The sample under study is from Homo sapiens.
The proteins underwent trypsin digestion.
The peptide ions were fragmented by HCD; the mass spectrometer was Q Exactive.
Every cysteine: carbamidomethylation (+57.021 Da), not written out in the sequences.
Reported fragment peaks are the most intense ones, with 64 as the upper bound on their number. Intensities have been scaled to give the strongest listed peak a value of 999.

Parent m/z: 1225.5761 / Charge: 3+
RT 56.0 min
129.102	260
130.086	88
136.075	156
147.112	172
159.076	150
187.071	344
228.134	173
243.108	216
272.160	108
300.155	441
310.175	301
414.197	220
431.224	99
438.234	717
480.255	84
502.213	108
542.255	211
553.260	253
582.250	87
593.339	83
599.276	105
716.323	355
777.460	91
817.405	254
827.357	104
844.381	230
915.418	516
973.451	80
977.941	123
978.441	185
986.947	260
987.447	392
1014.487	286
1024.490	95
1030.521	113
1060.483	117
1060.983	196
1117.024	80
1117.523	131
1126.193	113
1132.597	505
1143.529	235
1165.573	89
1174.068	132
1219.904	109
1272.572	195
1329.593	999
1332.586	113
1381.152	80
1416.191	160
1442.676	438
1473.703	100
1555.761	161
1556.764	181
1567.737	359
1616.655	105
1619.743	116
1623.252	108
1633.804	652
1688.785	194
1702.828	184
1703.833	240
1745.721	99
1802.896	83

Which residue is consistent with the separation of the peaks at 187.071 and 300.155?
Gap of 113.084 observed, consistent with residue mass 113.084 for leucine or isoleucine (L/I).

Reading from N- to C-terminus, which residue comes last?
That is lysine (K).

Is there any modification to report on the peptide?
Modifications to report: none.

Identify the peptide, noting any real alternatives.
DAINQGMDEELERDEKVFLLGEEVAQYDGAYK
Match probability: 99%

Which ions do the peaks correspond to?
y1-H2O = 129.102; y1-NH3 = 130.086; Imm-Y = 136.075; y1 = 147.112; a2 = 159.076; b2 = 187.071; internal IN = 228.134; internal NQ = 243.108; a3 = 272.160; b3 = 300.155; y2 = 310.175; b4 = 414.197; y4 = 438.234; b5 = 542.255; y5 = 553.260; b6-NH3 = 582.250; b6 = 599.276; y6 = 716.323; y7-NH3 = 827.357; y7 = 844.381; y8 = 915.418; b17-H2O(2+) = 977.941; b17-NH3(2+) = 978.441; b17(2+) = 986.947; b17(2+) isotope = 987.447; y9 = 1014.487; b18(2+) = 1060.483; b18(2+) isotope = 1060.983; b19(2+) = 1117.024; b19(2+) isotope = 1117.523; y10 = 1143.529; precursor-NH3(3+) = 1219.904; y11 = 1272.572; y12 = 1329.593; y13 = 1442.676; y14 = 1555.761; y14 isotope = 1556.764; y15 = 1702.828; y15 isotope = 1703.833; b15 = 1745.721